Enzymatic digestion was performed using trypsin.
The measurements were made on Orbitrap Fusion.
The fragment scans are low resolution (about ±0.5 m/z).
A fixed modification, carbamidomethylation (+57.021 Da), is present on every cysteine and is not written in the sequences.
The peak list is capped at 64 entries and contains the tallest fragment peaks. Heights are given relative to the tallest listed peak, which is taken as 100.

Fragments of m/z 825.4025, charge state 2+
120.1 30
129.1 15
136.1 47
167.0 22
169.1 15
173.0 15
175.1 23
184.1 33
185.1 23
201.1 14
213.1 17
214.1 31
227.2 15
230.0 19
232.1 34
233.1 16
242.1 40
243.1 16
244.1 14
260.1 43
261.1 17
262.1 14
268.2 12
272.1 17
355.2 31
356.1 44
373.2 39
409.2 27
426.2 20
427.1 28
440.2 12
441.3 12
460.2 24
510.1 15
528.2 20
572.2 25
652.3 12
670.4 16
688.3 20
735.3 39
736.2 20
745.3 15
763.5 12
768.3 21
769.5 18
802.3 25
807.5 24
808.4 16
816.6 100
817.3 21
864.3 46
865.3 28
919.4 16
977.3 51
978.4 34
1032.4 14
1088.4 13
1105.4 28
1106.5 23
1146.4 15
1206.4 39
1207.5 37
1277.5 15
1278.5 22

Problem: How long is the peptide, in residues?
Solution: A total of 13 residues.

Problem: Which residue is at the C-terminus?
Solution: Arginine, symbol R.

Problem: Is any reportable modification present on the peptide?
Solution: Nope.

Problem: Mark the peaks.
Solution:
175.1,y1
409.2,y3
572.2,y4
735.3,y5
864.3,y6
977.3,y7
1105.4,y8
1206.4,y9
1277.5,y10
260.1,b2
373.2,b3
1088.4,y8-NH3
242.1,b2-H2O
355.2,b3-H2O
356.1,b3-NH3
426.2,b4-H2O
427.1,b4-NH3
528.2,b5-NH3
768.3,b7-H2O
232.1,a2
816.6,prec-H2O++
120.1,F immonium
136.1,Y immonium
736.2,y5 iso1
865.3,y6 iso1
978.4,y7 iso1
1106.5,y8 iso1
1207.5,y9 iso1

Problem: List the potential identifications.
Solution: {"QMLATQLEYYFSR": "very strong"}

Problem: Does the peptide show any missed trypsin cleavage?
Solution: No.

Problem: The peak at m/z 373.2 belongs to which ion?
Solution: The ion b3 accounts for m/z 373.2: the first 3 residues (QML), charge 1+.

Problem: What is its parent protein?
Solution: La-related protein Larp4B (Larp4B, Q9I7T7, Drosophila melanogaster), residues 270 to 282.